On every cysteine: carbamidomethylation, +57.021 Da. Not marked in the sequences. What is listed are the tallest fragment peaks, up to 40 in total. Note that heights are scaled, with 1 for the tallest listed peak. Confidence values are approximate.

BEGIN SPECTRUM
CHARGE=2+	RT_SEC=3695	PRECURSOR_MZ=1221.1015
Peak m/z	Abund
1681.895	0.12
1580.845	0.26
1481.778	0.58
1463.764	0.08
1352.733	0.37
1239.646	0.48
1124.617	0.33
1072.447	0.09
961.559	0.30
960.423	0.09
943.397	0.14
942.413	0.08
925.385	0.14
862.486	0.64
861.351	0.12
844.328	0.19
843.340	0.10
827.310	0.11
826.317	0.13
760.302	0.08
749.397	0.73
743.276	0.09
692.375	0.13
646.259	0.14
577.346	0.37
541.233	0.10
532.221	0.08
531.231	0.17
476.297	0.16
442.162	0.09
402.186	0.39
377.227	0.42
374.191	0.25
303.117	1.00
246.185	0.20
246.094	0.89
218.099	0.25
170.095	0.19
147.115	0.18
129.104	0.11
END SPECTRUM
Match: NMGVEDNTVELDYVLGDTVMVK (secure)
Elemental formula: C104H169N25O38S2
Theoretical neutral mass: 2440.1502 Da
Mass error: +15.7 ppm
Bonds covered: 20 of 21
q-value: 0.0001
From protein: Transcription termination/antitermination protein NusG (nusG, A0A1D2L4X2)
Residues: 112-133
Protein's organism: Brochothrix thermosphacta
Observed mass: 2440.188 Da
Peak assignments: 129.10 y1-18 | 147.12 y1 | 218.10 a2 | 246.09 b2 | 246.19 y2 | 303.12 b3 | 374.19 a4 | 377.23 y3 | 402.19 b4 | 476.30 y4 | 531.23 b5 | 577.35 y5 | 646.26 b6 | 692.38 y6 | 743.28 b7-17 | 749.40 y7 | 760.30 b7 | 843.34 b8-18 | 844.33 b8-17 | 861.35 b8 | 862.49 y8 | 942.41 b9-18 | 943.40 b9-17 | 960.42 b9 | 961.56 y9 | 1072.45 b10-17 | 1124.62 y10 | 1239.65 y11 | 1352.73 y12 | 1463.76 y13-18 | 1481.78 y13 | 1580.85 y14 | 1681.90 y15

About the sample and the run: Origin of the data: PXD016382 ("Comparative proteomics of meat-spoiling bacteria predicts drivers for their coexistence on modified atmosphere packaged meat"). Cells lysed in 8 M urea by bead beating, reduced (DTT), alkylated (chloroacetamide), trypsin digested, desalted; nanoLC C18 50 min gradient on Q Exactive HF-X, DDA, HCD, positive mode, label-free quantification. Recorded for this sample: material: bacterial cells; medium: meat simulation medium; time: exponential growth phase. The proteins were cleaved with trypsin. The instrument was Q Exactive HF-X, and the fragmentation method was HCD.